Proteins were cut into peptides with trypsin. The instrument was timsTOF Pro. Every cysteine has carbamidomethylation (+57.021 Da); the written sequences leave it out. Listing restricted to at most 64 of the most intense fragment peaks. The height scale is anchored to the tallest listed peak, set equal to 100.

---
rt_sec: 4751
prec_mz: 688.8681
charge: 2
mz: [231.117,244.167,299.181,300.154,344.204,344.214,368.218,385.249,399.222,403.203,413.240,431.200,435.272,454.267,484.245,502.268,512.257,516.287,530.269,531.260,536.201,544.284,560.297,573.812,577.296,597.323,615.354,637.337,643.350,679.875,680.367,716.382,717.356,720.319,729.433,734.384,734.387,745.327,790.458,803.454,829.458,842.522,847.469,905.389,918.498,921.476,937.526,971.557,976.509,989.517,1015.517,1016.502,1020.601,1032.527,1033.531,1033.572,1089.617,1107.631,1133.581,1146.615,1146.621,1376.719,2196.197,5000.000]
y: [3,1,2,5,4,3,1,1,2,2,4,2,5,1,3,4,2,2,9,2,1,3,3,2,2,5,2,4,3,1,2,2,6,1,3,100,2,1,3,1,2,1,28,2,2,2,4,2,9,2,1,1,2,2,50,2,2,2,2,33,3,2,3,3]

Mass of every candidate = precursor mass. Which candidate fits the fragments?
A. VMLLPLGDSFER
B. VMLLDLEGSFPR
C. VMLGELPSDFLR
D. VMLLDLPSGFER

Candidate C. How many b and y ions match? 5 for A, 5 for B, 12 for C and 5 for D.

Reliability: 0.99
What each peak is: 435.272 y3; 637.337 y5; 734.384 y6; 847.469 y7; 976.509 y8; 1033.531 y9; 1146.615 y10; 573.812 y10^2; 231.117 b2; 344.204 b3; 530.269 b5; 643.350 b6; 717.356 y6-NH3; 829.458 y7-H2O; 1015.517 y9-H2O; 1016.502 y9-NH3; 512.257 b5-H2O; 502.268 a5; 615.354 a6; 1376.719 prec; 300.154 internal LGE; 413.240 internal LGEL; 431.200 internal MLGE
Probable second peptide in the scan: DAGYEIALGLMPK/2 at m/z 689.36, with 244.167 y2; 536.201 b5; 720.319 b7; 729.433 y7; 842.522 y8; 971.557 y9